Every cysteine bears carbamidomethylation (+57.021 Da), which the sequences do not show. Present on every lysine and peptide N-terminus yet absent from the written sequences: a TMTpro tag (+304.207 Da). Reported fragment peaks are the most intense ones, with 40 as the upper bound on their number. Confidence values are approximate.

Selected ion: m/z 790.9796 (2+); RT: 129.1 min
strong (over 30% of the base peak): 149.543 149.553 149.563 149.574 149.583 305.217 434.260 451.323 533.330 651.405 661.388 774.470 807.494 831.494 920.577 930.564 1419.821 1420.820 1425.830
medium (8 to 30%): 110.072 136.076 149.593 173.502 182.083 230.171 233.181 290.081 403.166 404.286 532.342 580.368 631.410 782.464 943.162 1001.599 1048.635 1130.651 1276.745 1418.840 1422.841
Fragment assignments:
y1: 451.323
y2: 580.368
y3: 651.405
y5: 807.494
y6: 920.577
y7: 1048.635
b1: 434.260
b2: 533.330
b3: 661.388
b4: 774.470
b5: 831.494
b6: 930.564
b7: 1001.599
b8: 1130.651
p-NH3++: 782.464
tag ion: 305.217
Putative peptide: EVQLGVAEK (high)
Calculated monoisotopic mass: 1579.9431 Da
Matched intensity: 49%
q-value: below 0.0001
Observed mass: 1579.945 Da
Order not shown by the fragments: none

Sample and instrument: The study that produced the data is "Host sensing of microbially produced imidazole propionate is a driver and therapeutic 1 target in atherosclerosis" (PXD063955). Sample: Mus musculus. Digestion of the proteins employed trypsin. Acquisition details: instrument Orbitrap Fusion, fragmentation HCD.